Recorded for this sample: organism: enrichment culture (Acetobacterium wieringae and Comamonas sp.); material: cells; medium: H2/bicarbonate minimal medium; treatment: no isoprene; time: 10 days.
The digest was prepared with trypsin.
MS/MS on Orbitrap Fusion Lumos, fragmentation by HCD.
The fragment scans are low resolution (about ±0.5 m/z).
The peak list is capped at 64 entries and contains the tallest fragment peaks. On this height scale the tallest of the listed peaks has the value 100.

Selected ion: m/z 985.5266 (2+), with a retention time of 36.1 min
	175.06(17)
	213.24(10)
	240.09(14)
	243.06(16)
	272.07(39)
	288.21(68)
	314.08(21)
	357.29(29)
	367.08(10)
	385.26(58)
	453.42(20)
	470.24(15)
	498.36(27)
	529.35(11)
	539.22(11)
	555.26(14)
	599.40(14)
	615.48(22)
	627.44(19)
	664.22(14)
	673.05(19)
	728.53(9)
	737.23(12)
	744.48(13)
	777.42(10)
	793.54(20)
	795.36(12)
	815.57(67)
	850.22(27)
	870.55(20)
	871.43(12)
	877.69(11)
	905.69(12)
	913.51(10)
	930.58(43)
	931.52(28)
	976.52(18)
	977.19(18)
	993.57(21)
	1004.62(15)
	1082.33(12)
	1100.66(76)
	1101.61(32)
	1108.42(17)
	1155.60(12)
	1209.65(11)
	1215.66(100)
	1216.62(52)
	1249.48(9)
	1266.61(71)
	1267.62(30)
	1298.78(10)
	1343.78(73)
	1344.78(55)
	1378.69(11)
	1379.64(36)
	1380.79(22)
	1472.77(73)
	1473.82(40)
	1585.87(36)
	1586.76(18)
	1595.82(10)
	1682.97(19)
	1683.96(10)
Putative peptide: AAELLEKDGIDAEVIDLR
How sure: 99%
PTMs: none; Molecular formula: C85H144N22O31; Monoisotopic mass: 1969.0368 Da; Error: +0.9 ppm; Share of listed intensity explained: 70%; Order not fixed by the main ion series: A1-E3, G9-I10, V14-D16
Fragment ions: y1 (175.06) | b3 (272.07) | y2 (288.21) | a4 (357.29) | b4 (385.26) | b5 (498.36) | a6 (599.40) | y5 (615.48) | b6 (627.44) | y13 2+ (737.23) | y6 (744.48) | y14 2+ (793.54) | y7 (815.57) | y15 2+ (850.22) | b8 (870.55) | b8 M+1 (871.43) | y16-H2O 2+ (905.69) | y8-NH3 (913.51) | y8 (930.58) | y8 M+1 (931.52) | p-H2O 2+ (976.52) | y10 (1100.66) | y10 M+1 (1101.61) | b11 (1155.60) | b12-NH3 (1209.65) | y11 (1215.66) | y11 M+1 (1216.62) | y12 (1343.78) | y12 M+1 (1344.78) | y13 (1472.77) | y13 M+1 (1473.82) | y14 (1585.87) | y14 M+1 (1586.76) | b16 (1682.97) | b16 M+1 (1683.96)